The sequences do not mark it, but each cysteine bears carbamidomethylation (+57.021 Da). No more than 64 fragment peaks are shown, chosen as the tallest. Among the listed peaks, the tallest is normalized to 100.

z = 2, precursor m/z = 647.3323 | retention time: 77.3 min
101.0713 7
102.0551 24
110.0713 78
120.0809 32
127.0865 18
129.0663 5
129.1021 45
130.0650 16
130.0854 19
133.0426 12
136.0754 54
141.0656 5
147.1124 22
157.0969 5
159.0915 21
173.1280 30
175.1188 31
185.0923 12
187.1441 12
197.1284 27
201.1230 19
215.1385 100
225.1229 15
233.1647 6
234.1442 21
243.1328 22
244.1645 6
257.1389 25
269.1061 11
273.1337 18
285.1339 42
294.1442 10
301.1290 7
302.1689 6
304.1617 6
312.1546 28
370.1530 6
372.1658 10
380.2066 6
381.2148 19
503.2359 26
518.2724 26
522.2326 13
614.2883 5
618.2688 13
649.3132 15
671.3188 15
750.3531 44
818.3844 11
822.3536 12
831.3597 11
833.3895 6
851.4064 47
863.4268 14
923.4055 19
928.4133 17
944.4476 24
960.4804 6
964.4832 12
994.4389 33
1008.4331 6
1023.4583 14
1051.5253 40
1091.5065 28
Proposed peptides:
1) ELSLTTMHFSK (0.99)
Modified residues: none
Molecular formula: C57H92N14O18S
Theoretical neutral mass: 1292.6435 Da
Matched intensity: 58%
Order not fixed by the main ion series: E1-L2
What each peak is:
  102.06 a1
  110.07 imm H
  120.08 imm F
  129.10 y1-H2O
  130.09 y1-NH3
  147.11 y1
  173.13 int(LS-CO)
  201.12 int(LS)
  215.14 a2
  225.12 b2-H2O
  234.14 y2
  243.13 b2
  257.14 int(HF-CO)
  269.11 int(MH)
  285.13 int(HF)
  302.17 a3
  312.15 b3-H2O
  370.15 int(TMH)
  372.17 int(HFS)
  381.21 y3
  518.27 y4
  649.31 y5
  750.35 y6
  833.39 y7-H2O
  851.41 y7
  964.48 y8
  1051.53 y9

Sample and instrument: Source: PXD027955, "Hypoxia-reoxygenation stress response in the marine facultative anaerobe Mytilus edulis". organism=Mytilus edulis. Recorded for this sample: material: digestive gland mitochondria; extract: phosphoprotein enrichment; treatment: normoxic control. Proteolysis: trypsin. The peptides were measured on Q Exactive.